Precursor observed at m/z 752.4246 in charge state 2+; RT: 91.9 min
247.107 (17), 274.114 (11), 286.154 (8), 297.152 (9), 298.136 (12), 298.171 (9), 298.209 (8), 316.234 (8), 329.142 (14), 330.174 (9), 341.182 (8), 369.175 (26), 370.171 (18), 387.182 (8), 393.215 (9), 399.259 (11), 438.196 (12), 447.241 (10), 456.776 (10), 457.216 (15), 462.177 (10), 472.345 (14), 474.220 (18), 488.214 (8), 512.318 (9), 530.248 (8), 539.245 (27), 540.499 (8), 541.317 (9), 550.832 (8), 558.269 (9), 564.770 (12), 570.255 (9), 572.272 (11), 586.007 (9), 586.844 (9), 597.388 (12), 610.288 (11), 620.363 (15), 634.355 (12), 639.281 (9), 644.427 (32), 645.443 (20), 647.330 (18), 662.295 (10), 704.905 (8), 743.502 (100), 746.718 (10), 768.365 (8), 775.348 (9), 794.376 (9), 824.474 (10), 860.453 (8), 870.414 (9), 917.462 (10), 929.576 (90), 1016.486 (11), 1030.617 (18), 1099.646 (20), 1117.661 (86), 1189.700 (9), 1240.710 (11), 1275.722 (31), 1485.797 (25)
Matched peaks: {"472.345": "y4", "644.427": "y6 +TA", "743.502": "y7 +V", "929.576": "y8 +W", "1030.617": "y9 +T", "1117.661": "y10 +S", "1275.722": "y12 +SA", "387.182": "b4", "474.220": "b5 +S", "456.776": "y8-NH3²⁺", "1099.646": "y10-H2O", "298.136": "b3-H2O", "369.175": "b4-H2O", "286.154": "WV internal", "298.209": "ALI internal", "399.259": "TALI internal"}
Candidate: DISASTWVTALIVK [99%]
Mods: none | Calculated mass: 1502.8344 Da | Error: +0.1 ppm | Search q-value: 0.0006

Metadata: Digestion protease: trypsin. Mass spectrometer used: timsTOF Pro.